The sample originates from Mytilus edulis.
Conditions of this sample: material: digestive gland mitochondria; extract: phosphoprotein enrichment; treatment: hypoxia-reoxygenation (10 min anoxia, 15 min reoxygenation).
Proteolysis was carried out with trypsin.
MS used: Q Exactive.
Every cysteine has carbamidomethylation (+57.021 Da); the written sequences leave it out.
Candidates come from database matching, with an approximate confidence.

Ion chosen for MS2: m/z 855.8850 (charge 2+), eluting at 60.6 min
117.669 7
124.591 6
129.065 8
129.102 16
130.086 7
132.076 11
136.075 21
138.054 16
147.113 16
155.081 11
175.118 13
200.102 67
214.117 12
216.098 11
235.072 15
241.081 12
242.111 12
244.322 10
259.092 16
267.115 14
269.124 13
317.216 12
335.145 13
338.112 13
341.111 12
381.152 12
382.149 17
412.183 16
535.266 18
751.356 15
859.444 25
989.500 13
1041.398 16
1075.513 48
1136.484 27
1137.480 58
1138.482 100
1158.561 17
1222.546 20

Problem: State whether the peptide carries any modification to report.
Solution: Yes, it is modified: oxidation on M7.

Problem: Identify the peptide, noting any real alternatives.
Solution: GAAMSAM[Oxidation]SEGNLEEAVK
Confidence: confident

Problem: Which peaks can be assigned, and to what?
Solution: 200.102: b3; 1075.513: y10; 1136.484: b12; 859.444: y8; 1222.546: y11; 1158.561: y11-64; 147.113: y1; 129.102: y1-18; 317.216: y3; 129.065: b2; 130.086: y1-17

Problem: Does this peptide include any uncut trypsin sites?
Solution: None.

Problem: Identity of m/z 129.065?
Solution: m/z: 129.065 | Ion: b2 | Description: the first 2 residues (GA), charge 1+

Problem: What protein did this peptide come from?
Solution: ST13 (MEDL_22120, A0A8S3RF16), residues 120 to 136 (shared; other genes: 1).